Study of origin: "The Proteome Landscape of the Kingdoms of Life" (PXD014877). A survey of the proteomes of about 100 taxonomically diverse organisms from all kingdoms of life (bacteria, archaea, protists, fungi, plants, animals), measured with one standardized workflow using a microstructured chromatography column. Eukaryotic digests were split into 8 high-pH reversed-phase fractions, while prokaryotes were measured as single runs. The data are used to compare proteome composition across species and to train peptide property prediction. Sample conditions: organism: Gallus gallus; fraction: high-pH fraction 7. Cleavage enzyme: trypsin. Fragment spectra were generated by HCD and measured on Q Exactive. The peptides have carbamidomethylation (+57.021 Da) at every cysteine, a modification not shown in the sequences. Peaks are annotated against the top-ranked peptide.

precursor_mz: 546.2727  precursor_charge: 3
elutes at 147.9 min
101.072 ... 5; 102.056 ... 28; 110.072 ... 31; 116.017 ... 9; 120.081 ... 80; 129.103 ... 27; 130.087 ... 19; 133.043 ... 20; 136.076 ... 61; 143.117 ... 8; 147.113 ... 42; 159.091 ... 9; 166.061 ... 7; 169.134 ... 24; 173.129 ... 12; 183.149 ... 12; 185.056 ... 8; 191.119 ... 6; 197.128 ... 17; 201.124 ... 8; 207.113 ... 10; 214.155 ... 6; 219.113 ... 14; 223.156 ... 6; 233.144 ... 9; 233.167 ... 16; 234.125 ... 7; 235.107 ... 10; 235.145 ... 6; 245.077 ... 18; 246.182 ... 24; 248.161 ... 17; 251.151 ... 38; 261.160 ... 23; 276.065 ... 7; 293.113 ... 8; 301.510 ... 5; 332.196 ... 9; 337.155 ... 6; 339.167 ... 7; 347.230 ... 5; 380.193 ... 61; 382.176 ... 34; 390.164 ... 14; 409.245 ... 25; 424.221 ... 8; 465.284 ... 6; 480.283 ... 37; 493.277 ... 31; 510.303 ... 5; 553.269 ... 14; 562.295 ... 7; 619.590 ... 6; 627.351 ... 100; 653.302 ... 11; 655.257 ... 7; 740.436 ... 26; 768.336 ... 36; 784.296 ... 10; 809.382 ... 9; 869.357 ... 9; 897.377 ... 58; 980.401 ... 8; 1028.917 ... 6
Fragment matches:
147.11	y1
246.18	y2
409.25	y3
480.28	y4
627.35	y5
740.44	y6
251.15	b2
380.19	b3
493.28	b4
653.30	b5
768.34	b6
897.38	b7
129.10	y1-H2O
130.09	y1-NH3
223.16	a2
465.28	a4
191.12	int. FA-CO
207.11	int. AY-CO
219.11	int. FA
233.17	int. IF-CO
235.11	int. AY
245.08	int. DE
261.16	int. IF
276.07	int. CD
332.20	int. IFA
382.18	int. FAY
102.06	Imm-E
110.07	Imm-H
120.08	Imm-F
133.04	Imm-C(cam)
136.08	Imm-Y
Peptide call: LHEICDEIFAYVK (confidence 99%)
Modified residues: only the fixed ones | Calculated mass: 1635.7967 Da | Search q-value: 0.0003 | Source protein: Bromodomain adjacent to zinc finger domain protein 1A (BAZ1A, A0A8V0XR86) | Residues: 101-113 | Protein's organism: Gallus gallus | Observed mass: 1635.796 Da